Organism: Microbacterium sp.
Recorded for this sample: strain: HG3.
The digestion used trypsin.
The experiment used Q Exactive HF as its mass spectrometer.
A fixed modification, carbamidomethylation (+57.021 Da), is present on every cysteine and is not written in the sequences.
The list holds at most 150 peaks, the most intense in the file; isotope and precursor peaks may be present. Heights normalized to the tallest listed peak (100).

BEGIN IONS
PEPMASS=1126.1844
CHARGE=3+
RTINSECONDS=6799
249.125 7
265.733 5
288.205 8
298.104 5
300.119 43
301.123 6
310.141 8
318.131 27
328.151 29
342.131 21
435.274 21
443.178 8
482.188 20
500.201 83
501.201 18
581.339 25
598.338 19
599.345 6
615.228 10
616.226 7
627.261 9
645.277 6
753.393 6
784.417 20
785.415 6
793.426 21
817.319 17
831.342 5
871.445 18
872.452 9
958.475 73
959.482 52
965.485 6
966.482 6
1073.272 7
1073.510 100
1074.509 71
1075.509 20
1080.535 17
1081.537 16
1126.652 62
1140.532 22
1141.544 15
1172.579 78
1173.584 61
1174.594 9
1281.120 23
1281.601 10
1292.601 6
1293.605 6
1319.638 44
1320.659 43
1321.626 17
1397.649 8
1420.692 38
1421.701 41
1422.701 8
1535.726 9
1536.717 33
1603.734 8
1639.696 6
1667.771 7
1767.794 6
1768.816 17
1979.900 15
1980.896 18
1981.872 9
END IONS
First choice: TTDPETGDPVLRDPDTMDTFVDSSWYFLR, 0.99
Modifications: none | Molecular formula: C149H218N36O52S | Theoretical neutral mass: 3375.5242 Da | Matched intensity: 72% | Cleavages seen: 16 of 28
Interpreted peaks: 1073.510 [y(8)]; 500.201 [PETGD internal]; 1172.579 [y(9)]; 958.475 [y(7)]; 1074.509 [y(8)+i]; 1173.584 [y(9)+i]; 959.482 [y(7)+i]; 1319.638 [y(10)]; 300.119 [b(3)-H2O]; 1421.701 [y(11)+i]; 1420.692 [y(11)]; 328.151 [PET internal]; 318.131 [b(3)]; 581.339 [PVLRD internal]; 435.274 [y(3)]; 342.131 [DPE internal]; 1075.509 [y(8)+2i]; 784.417 [y(5)]; 598.338 [y(4)]; 871.445 [y(6)]; 501.201 [PETGD internal+i]; 1980.896 [y(16)+i]; 817.319 [b(8)]; 1979.900 [y(16)]; 1535.726 [y(12)]; 1174.594 [y(9)+2i]; 872.452 [y(6)+i]; 627.261 [b(6)-H2O]; 443.178 [TDPE internal]; 310.141 [PET-H2O internal]; 1397.649 [b(13)]; 288.205 [y(2)]; 1422.701 [y(11)+2i]; 249.125 [TF internal]; 645.277 [b(6)]; 301.123 [b(3)-H2O+i]; 1767.794 [y(14)]; 599.345 [y(4)+i]; 785.415 [y(5)+i]